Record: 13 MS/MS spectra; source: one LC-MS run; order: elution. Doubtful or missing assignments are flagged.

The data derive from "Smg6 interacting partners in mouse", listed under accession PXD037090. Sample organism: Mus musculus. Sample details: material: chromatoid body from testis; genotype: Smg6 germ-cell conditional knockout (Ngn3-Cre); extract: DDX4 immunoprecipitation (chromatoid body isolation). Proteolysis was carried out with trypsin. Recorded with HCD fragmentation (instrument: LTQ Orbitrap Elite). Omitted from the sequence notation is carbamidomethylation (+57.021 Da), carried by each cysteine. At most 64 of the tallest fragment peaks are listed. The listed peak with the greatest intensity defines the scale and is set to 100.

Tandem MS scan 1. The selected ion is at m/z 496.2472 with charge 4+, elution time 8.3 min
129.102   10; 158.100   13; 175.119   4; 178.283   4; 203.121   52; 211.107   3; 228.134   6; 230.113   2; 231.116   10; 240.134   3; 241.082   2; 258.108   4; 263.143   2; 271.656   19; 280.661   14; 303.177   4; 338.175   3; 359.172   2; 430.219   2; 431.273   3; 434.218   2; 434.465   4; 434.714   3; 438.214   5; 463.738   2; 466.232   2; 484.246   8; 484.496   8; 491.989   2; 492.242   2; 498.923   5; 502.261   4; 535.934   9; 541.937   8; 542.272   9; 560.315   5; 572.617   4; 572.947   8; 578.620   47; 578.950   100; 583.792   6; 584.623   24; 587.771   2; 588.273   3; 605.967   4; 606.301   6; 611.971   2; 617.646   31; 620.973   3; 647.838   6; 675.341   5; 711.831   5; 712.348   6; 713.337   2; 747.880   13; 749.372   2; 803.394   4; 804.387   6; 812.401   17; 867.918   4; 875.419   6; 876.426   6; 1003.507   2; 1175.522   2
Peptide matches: none found

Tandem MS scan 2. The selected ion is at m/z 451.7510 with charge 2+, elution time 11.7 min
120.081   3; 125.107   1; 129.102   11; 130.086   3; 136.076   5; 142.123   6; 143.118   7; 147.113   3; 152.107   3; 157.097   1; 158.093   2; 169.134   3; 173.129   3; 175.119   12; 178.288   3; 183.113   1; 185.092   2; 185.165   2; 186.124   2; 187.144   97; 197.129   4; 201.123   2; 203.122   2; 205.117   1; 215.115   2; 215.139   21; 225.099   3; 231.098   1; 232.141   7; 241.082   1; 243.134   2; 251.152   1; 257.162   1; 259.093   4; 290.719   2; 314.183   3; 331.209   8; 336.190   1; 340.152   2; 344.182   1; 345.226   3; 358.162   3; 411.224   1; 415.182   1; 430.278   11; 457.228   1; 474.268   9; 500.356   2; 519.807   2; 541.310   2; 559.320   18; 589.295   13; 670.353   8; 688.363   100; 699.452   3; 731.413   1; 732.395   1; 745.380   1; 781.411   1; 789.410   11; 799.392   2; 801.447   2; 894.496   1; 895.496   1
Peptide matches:
  TIEEVVGR	almost certain, 98%
Protein: Aldehyde dehydrogenase, mitochondrial (Aldh2, P47738)
Assigned peaks: 129.102: int. VG-28 | 157.097: int. VG | 158.093: y1-17 | 175.119: y1 | 187.144: a2 | 197.129: b2-18 | 215.115: y2-17 | 215.139: b2 | 231.098: int. EE-28 | 232.141: y2 | 241.082: int. EE-18 | 243.134: int. IE | 259.093: int. EE | 314.183: y3-17 | 331.209: y3 | 340.152: int. EEV-18 | 344.182: b3 | 358.162: int. EEV | 430.278: y4 | 457.228: int. EEVV | 541.310: y5-18 | 559.320: y5 | 670.353: y6-18 | 688.363: y6 | 801.447: y7

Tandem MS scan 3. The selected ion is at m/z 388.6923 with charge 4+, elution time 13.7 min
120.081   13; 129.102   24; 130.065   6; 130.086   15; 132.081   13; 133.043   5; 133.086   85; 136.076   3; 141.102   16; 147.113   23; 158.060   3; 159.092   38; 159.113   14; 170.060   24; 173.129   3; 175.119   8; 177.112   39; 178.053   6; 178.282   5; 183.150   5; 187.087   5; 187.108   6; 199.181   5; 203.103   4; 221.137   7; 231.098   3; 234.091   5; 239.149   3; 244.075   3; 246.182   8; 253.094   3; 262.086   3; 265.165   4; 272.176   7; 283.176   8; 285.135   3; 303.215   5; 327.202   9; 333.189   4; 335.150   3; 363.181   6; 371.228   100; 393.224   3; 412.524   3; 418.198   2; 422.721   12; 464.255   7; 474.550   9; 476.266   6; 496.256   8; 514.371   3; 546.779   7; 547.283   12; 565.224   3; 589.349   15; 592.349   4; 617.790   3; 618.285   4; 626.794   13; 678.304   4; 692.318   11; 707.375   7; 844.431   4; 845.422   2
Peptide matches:
  LWCTFHDKSMVK	almost certain, 99%
Protein: Aldo-keto reductase family 1 member B1 (Akr1b1, P45376)
Assigned peaks: 120.081: Imm-F | 129.102: y1-18 | 130.086: y1-17 | 133.043: Imm-C(cam) | 147.113: y1 | 159.092: Imm-W | 246.182: y2 | 272.176: a2 | 418.198: y10(3+) | 422.721: y7(2+) | 464.255: y4 | 496.256: y8(2+) | 546.779: y9(2+) | 592.349: y5 | 617.790: y10-18(2+) | 618.285: y10-17(2+) | 626.794: y10(2+) | 707.375: y6 | 844.431: y7

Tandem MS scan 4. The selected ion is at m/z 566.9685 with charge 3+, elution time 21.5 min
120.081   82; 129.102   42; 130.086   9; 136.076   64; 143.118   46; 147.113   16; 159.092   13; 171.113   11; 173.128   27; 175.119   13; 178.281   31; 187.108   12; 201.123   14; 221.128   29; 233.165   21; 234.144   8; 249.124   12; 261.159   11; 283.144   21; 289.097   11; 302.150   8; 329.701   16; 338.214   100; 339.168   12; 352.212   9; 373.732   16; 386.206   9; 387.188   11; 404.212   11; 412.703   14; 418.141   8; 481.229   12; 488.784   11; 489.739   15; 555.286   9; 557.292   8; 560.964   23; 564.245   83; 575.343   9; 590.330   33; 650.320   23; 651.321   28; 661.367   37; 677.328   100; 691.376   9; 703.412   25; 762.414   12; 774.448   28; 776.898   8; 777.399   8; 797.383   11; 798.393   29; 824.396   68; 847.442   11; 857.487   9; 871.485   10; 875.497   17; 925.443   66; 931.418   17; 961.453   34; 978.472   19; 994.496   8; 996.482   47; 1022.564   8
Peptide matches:
  KKADFIATFLCQEK	almost certain, 99%
Protein: ATP-dependent RNA helicase DDX4 (Ddx4, Q61496)
Assigned peaks: 120.081: Imm-F | 129.102: b2(2+) | 130.086: y1-17 | 147.113: y1 | 221.128: int. TF-28 | 233.165: int. FI-28 | 249.124: int. TF | 261.159: int. FI | 289.097: int. CQ | 339.168: y5(2+) | 352.212: b6(2+) | 386.206: y3-18 | 387.188: y3-17 | 404.212: y3 | 412.703: y6(2+) | 418.141: int. CQE | 489.739: y8-18(2+) | 555.286: y9(2+) | 560.964: precursor-18(3+) | 564.245: y4 | 590.330: b5 | 677.328: y5 | 703.412: b6 | 774.448: b7 | 776.898: b13(2+) | 777.399: b13(2+) isotope | 824.396: y6 | 857.487: b8-18 | 875.497: b8 | 925.443: y7 | 978.472: y8-18 | 996.482: y8 | 1022.564: b9

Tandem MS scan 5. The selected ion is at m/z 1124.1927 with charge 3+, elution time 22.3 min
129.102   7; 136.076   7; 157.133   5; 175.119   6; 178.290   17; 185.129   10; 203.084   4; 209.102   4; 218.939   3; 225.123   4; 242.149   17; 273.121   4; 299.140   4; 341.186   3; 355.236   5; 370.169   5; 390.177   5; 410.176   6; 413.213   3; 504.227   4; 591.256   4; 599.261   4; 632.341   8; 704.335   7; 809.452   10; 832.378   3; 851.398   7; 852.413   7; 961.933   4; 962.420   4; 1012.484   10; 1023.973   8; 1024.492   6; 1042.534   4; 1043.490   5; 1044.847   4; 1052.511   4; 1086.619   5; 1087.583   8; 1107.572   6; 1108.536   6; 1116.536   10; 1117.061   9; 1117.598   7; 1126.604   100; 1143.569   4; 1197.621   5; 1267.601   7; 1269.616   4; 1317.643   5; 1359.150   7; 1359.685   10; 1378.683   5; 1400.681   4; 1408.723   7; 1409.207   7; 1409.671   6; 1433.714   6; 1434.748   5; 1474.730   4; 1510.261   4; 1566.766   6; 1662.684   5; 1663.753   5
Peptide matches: no reliable match

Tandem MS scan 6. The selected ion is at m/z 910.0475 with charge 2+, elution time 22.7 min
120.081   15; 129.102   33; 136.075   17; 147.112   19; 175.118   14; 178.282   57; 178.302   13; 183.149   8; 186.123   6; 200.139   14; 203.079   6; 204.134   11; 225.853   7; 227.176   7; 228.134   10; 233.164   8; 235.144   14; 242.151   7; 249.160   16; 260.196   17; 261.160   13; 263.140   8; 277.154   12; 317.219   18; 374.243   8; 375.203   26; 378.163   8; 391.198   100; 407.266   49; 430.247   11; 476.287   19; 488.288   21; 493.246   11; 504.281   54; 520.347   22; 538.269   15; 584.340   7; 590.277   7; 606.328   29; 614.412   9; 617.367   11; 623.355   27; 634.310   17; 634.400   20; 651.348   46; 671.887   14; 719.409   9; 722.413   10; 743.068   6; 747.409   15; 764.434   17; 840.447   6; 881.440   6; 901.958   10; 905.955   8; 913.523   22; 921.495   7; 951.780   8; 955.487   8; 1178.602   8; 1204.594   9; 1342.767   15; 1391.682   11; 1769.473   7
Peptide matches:
  VYGAILVAVERLLKM(+15.99)K	about even, 50%
  another sequence or form	about even, 50%
Assigned peaks: 129.102: y1-18 | 136.075: Imm-Y | 147.112: y1 | 235.144: a2 | 242.151: int. GAI | 263.140: b2 | 391.198: b4 | 476.287: a5 | 504.281: b5 | 617.367: b6

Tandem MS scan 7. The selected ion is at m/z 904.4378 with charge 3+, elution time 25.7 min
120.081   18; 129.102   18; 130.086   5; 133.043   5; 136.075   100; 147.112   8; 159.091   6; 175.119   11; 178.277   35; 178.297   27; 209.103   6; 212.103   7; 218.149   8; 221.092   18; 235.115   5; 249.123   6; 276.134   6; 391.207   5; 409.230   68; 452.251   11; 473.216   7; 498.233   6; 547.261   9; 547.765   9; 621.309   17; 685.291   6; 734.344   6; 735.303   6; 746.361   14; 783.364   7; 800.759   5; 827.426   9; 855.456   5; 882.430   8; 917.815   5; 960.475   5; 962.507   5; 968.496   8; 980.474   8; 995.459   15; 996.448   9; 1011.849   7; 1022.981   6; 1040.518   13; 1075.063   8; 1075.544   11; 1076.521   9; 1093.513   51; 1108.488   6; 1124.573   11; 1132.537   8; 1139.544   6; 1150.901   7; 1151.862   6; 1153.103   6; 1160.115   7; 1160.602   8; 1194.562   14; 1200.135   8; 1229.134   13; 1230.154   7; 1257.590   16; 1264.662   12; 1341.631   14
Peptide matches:
  MDETKGVAYVYLFTPNNFPDPHR	almost certain, 99%
Protein: Tudor domain-containing protein 7 (Tdrd7, Q8K1H1)
Assigned peaks: 120.081: Imm-F | 136.075: Imm-Y | 175.119: y1 | 212.103: int. PN | 249.123: int. FT | 409.230: y3 | 473.216: int. PNNF | 498.233: b9(2+) | 547.261: y9(2+) | 547.765: b10(2+) | 621.309: y5 | 685.291: int. PNNFPD | 882.430: y7 | 995.459: b9 | 996.448: y8 | 1076.521: b10-18 | 1093.513: y9 | 1194.562: y10 | 1257.590: b11 | 1341.631: y11

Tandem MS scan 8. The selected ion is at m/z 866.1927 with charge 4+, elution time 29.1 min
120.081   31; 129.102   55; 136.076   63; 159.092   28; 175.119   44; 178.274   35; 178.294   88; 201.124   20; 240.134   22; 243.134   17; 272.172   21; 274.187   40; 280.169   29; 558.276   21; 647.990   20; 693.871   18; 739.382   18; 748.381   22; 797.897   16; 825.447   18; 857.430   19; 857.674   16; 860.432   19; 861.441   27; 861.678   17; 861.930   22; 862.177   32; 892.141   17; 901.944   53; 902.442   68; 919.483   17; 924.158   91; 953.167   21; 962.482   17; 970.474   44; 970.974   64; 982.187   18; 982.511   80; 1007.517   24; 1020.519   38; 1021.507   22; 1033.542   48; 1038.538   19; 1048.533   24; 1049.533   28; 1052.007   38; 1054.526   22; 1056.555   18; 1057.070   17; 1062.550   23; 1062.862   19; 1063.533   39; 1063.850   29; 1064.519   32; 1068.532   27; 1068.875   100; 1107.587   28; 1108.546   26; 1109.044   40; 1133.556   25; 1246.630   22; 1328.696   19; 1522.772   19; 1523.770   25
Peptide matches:
  SRGIYETPAGTILYHAHLDIEAFTMDREVR	highly likely, 90%
Protein: Argininosuccinate synthase (Ass1, P16460)
Assigned peaks: 120.081: Imm-F | 136.076: Imm-Y | 175.119: y1 | 274.187: y2 | 280.169: y4(2+) | 558.276: b11-18(2+) | 797.897: y13(2+) | 857.430: b16-17(2+) | 861.678: precursor-18(4+) | 861.930: precursor-17(4+) | 862.177: precursor-17(4+) isotope | 901.944: y15(2+) | 902.442: y15(2+) isotope | 962.482: y25(3+) | 970.474: y16(2+) | 970.974: y16(2+) isotope | 982.511: b18-17(2+) | 1020.519: b27(3+) | 1048.533: b19(2+) | 1052.007: y17(2+) | 1054.526: y27(3+) | 1063.533: b28(3+) | 1108.546: y18(2+) | 1109.044: y18(2+) isotope | 1133.556: b11 | 1246.630: b12 | 1522.772: b14 | 1523.770: b14 isotope

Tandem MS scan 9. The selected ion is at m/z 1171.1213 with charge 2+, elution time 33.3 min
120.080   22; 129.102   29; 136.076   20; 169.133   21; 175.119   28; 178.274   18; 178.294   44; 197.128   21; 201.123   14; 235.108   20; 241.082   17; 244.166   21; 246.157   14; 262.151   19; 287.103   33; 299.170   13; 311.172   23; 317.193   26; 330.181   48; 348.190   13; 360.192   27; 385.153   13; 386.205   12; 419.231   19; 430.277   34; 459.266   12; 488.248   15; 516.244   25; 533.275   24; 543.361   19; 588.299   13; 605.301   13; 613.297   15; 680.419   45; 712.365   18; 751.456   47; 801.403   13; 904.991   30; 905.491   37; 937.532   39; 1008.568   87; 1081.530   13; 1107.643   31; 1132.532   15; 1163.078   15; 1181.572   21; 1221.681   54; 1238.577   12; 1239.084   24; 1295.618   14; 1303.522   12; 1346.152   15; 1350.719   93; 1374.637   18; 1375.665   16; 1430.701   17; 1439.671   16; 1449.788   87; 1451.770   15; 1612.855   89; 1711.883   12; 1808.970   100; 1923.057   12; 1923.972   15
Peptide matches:
  FSIANPVYVENVAWAHILAAR	highly likely, 90%
Protein: 3 beta-hydroxysteroid dehydrogenase/Delta 5-->4-isomerase type 1 (Hsd3b1, P24815)
Assigned peaks: 120.080: Imm-F | 136.076: Imm-Y | 169.133: int. PV-28 | 175.119: y1 | 197.128: int. PV | 201.123: int. SI | 235.108: b2 | 246.157: y2 | 299.170: int. IAN | 311.172: int. NPV | 317.193: y3 | 330.181: b3-18 | 348.190: b3 | 360.192: int. PVY | 386.205: int. SIAN | 419.231: b4 | 430.277: y4 | 516.244: b5-17 | 533.275: b5 | 543.361: y5 | 588.299: int. PVYVE | 613.297: b6-17 | 680.419: y6 | 712.365: b7-17 | 751.456: y7 | 904.991: y16(2+) | 905.491: y16(2+) isotope | 937.532: y8 | 1008.568: y9 | 1107.643: y10 | 1221.681: y11 | 1350.719: y12 | 1449.788: y13 | 1612.855: y14 | 1808.970: y16

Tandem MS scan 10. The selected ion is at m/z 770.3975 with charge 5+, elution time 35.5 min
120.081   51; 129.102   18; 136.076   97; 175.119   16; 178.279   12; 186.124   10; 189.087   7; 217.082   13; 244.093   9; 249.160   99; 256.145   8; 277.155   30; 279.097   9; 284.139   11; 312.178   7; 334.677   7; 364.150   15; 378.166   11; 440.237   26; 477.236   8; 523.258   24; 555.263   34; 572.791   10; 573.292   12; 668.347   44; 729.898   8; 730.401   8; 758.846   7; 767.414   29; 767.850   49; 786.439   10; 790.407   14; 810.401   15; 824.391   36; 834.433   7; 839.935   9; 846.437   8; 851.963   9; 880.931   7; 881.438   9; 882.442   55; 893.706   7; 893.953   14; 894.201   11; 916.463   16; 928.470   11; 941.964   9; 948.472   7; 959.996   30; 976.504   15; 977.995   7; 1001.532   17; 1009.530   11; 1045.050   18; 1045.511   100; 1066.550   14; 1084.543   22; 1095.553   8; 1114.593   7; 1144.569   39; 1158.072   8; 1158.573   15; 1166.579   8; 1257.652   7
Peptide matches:
  LYSEFLGKQPWFAGNKVTYVDFLVYDVLDQHR	highly likely, 90%
Protein: Glutathione S-transferase Mu 2 (Gstm2, P15626)
Assigned peaks: 120.081: Imm-F | 136.076: Imm-Y | 175.119: y1 | 186.124: int. GK | 189.087: int. SE-28 | 217.082: int. SE | 244.093: int. DQ | 249.160: a2 | 256.145: int. PW-28 | 277.155: b2 | 279.097: int. YD | 284.139: int. PW | 312.178: y2 | 334.677: y5(2+) | 364.150: int. SEF | 378.166: int. YVD | 440.237: y3 | 477.236: int. SEFL | 523.258: y8(2+) | 555.263: y4 | 572.791: y9(2+) | 573.292: y9(2+) isotope | 668.347: y5 | 767.414: y6 | 810.401: b7 | 882.442: y7 | 941.964: y15(2+) | 1045.511: y8 | 1066.550: b9 | 1144.569: y9 | 1257.652: y10

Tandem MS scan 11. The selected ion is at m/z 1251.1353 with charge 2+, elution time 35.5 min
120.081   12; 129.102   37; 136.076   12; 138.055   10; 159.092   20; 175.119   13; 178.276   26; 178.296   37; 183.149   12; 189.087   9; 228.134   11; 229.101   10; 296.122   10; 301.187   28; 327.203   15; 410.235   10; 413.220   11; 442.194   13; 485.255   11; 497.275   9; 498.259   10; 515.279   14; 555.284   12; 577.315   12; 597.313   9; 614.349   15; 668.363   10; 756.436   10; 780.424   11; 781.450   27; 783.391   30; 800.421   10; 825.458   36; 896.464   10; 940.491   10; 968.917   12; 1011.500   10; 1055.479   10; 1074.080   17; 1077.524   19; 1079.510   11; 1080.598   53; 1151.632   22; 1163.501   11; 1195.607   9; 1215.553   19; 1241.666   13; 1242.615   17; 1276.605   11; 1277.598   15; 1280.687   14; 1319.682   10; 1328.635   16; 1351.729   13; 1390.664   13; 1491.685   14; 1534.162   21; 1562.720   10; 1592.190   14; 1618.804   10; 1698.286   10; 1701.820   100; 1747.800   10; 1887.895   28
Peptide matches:
  VSTLNVWPLYICDDGAVIFYR	almost certain, 99%
Protein: Ubiquitin carboxyl-terminal hydrolase 47 (Usp47, Q8BY87)
Assigned peaks: 120.081: Imm-F | 136.076: Imm-Y | 159.092: Imm-W | 175.119: y1 | 228.134: int. GAV | 327.203: int. LNV | 485.255: y3 | 497.275: b5-18 | 498.259: b5-17 | 515.279: b5 | 597.313: b6-17 | 614.349: b6 | 783.391: b7-17 | 800.421: b7 | 825.458: y7 | 940.491: y8 | 1215.553: y10 | 1242.615: precursor-17(2+) | 1328.635: y11 | 1491.685: y12 | 1701.820: y14 | 1887.895: y15

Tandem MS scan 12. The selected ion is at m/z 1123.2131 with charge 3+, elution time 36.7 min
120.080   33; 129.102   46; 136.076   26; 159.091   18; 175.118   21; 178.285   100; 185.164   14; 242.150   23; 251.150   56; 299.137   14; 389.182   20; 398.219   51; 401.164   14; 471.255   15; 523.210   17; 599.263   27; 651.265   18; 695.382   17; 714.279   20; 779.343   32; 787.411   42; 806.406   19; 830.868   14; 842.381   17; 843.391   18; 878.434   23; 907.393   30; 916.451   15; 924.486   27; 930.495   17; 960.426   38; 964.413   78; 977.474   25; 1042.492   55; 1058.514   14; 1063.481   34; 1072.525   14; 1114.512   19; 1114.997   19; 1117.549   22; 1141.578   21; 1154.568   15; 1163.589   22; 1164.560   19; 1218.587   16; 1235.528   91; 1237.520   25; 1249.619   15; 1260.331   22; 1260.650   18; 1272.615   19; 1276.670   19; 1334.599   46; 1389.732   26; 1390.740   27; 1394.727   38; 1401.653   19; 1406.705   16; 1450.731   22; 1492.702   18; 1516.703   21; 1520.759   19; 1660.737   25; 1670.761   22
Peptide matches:
  SALQAIGVEAHQAIMIGDDIVGDVGGAQQCGMR	highly likely, 90%
Protein: Phospholysine phosphohistidine inorganic pyrophosphate phosphatase (Lhpp, Q9D7I5)
Assigned peaks: 175.118: y1 | 242.150: int. AIG | 471.255: b5 | 523.210: y4 | 651.265: y5 | 695.382: b14(2+) | 779.343: y6 | 830.868: y16-17(2+) | 907.393: y8 | 964.413: y9 | 1063.481: y10 | 1117.549: precursor-17(3+) | 1235.528: y12 | 1276.670: b13 | 1334.599: y13 | 1389.732: b14 | 1390.740: b14 isotope | 1520.759: b15 | 1660.737: y16-17

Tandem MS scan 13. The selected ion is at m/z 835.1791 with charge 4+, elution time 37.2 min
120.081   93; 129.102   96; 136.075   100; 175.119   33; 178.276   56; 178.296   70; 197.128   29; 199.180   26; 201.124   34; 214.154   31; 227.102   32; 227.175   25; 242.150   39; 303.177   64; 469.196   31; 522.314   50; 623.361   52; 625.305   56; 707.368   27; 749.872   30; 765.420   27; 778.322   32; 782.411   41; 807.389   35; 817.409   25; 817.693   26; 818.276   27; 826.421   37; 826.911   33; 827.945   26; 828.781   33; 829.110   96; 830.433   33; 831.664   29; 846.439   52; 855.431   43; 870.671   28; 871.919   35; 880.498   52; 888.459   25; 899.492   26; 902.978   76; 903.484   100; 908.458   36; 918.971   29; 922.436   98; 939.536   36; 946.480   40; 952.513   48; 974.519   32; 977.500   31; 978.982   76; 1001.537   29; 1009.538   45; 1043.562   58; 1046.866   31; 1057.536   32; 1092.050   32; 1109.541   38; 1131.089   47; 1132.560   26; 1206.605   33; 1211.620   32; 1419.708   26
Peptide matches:
  GKNQAFLELATEEAAITMVNYYSAVTPHLR	highly likely, 90%
Protein: Polypyrimidine tract-binding protein 2 (Ptbp2, Q91Z31)
Assigned peaks: 120.081: Imm-F | 136.075: Imm-Y | 175.119: y1 | 303.177: y5-18(2+) | 522.314: y4 | 623.361: y5 | 817.409: y22(3+) | 826.421: y14(2+) | 880.498: y8 | 888.459: b8 | 1001.537: b9 | 1043.562: y9 | 1057.536: b20-18(2+)